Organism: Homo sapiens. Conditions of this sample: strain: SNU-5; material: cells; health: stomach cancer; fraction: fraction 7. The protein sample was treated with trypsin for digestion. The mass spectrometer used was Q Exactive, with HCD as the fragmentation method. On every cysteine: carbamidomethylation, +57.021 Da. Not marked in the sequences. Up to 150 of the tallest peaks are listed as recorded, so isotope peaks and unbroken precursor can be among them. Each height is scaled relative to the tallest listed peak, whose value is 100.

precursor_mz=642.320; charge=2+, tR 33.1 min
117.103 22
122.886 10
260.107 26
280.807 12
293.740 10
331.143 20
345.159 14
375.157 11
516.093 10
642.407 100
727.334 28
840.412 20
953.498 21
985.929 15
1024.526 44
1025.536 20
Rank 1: VCALLSCTSHK(+8.01)
Probability: 0.90
Source protein: Aldo-keto reductase family 1 member B1 (AKR1B1, P15121) | Position in protein: 298-308 | Organism: Homo sapiens | Precursor neutral mass: 1282.625 Da
Peak identities:
y9 1024.526
y6 727.334
b2 260.107
y8 953.498
y9 isotope 1025.536
b3 331.143
y7 840.412
internal-CAL 345.159